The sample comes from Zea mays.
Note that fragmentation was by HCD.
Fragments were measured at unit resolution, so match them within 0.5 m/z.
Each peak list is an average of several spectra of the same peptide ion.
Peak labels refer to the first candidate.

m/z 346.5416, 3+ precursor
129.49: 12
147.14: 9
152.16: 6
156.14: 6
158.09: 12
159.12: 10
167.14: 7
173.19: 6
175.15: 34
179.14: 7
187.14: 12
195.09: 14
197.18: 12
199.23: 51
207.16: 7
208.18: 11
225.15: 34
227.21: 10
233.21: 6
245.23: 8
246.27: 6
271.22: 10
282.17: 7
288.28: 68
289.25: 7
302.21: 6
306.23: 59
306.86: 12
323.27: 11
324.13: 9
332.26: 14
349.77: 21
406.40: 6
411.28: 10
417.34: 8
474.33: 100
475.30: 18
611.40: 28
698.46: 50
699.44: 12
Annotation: 175.15 (y(1)), 288.28 (y(2)), 417.34 (y(3)), 474.33 (y(4)), 611.40 (y(5)), 306.23 (y(5) 2+), 698.46 (y(6)), 349.77 (y(6) 2+), 406.40 (y(7) 2+), 227.21 (b(2)), 158.09 (y(1)-NH3), 302.21 (b(6)-H2O 2+), 199.23 (a(2)), 271.22 (y(2)-NH3 or y(7) 3+), 475.30 (y(4) M+1), 699.44 (y(6) M+1)
Sequence: LLLSHGELR
Estimated confidence: 99%
Modifications: none | Elemental formula: C46H80N14O13 | Explained intensity: 67% | Bond coverage: 7 of 8